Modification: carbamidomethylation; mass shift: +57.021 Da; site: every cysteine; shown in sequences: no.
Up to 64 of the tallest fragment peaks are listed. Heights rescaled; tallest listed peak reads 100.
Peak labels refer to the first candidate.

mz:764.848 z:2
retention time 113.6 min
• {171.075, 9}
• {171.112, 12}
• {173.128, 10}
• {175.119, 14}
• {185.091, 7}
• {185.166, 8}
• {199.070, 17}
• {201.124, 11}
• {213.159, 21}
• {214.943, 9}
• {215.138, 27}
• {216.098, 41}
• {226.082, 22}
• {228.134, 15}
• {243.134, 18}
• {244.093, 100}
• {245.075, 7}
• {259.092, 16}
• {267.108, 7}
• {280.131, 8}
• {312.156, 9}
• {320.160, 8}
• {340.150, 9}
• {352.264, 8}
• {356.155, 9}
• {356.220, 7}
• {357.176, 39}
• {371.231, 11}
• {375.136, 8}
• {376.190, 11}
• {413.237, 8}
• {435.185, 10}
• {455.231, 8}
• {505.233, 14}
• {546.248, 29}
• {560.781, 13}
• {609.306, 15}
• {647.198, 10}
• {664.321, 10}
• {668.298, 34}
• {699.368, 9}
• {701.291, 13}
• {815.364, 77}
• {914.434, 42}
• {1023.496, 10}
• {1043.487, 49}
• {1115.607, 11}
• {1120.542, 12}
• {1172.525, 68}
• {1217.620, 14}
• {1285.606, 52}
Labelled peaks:
b2	244.093
y6	815.364
y9	1172.525
y10	1285.606
y8	1043.487
y7	914.434
a2	216.098
b3	357.176
y5	668.298
int. EI-28	215.138
b2-18	226.082
int. EI	243.134
int. EE	259.092
y4	505.233
y1	175.119
y3	376.190
b3-17	340.150
Interpretation: NEIEEVFYENSR
Confidence in the match: 99%
Also possible: -
Modifications: none
Intensity explained: 63%
Backbone bonds with an ion: 9 of 11
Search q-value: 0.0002
Protein match: Tryptophan--tRNA ligase (trpS, O67115)
Protein positions: 364-375
Protein's organism: Aquifex aeolicus
Observed mass: 1527.681 Da
Cleavage: one end was not made by the enzyme

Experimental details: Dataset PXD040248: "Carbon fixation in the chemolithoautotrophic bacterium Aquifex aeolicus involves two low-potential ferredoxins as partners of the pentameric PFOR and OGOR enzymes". Species of origin: Aquifex aeolicus. Conditions of this sample: strain: VF5; material: cells; medium: SME mineral medium with thiosulfate under H2/CO2; time: late exponential phase; extract: total protein extract (5% SDS), S-Trap digestion. Proteins were proteolysed with trypsin. Mass spectrometer Q Exactive, fragmentation HCD.